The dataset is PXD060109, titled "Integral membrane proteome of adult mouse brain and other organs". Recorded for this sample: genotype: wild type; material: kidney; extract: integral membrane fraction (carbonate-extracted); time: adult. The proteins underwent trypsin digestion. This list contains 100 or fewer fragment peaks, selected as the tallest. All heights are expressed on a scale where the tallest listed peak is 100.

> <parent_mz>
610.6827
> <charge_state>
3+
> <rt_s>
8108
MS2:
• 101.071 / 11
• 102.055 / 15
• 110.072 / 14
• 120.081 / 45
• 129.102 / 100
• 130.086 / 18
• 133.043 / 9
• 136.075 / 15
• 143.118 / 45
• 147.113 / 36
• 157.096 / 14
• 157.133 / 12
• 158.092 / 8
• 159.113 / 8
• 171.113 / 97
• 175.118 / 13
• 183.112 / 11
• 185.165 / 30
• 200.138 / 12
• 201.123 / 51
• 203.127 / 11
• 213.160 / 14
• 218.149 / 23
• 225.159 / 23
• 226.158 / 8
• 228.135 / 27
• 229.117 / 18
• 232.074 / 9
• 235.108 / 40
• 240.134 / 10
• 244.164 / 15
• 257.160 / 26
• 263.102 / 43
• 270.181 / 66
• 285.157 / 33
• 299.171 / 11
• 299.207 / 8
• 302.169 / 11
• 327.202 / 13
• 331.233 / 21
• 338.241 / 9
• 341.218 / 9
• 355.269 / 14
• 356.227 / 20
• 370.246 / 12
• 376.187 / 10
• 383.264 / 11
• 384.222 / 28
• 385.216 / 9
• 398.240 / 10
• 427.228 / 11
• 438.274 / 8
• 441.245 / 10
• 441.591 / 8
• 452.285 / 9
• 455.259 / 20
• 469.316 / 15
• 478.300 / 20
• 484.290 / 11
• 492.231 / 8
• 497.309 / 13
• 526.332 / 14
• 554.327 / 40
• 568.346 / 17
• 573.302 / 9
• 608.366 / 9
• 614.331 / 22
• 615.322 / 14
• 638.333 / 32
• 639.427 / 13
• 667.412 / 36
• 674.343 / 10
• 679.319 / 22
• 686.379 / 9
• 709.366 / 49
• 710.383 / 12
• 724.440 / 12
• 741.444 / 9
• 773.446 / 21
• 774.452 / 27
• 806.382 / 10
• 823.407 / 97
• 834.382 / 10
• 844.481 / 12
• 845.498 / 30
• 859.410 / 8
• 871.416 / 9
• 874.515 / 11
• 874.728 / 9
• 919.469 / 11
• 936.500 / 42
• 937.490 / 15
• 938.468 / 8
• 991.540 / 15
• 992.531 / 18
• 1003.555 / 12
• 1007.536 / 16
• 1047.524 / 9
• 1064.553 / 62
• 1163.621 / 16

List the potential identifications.
VAVIGGGLVGALNAC(cam)FLAK - 99%

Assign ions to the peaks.
129.102	y1-H2O
171.113	b2
823.407	y7
270.181	b3
1064.553	y10
201.123	y2-NH3
709.366	y6
120.081	immonium F
143.118	a2
936.500	y8
554.327	b7
147.113	y1
667.412	b8
285.157	int. IGGG
638.333	y5
185.165	int. VI-CO
228.135	int. LN
218.149	y2
331.233	y3
478.300	y4
130.086	y1-NH3
1163.621	y11
1007.536	y9
213.160	int. VI
355.269	a4
526.332	a7
157.096	int. VG
497.309	b6
327.202	int. VIGG
200.138	y2-H2O
383.264	b4
299.171	int. ALN
919.469	y8-NH3
806.382	y7-NH3
341.218	int. AVIG
133.043	immonium C(cam)
232.074	int. AC(cam)
1047.524	y10-NH3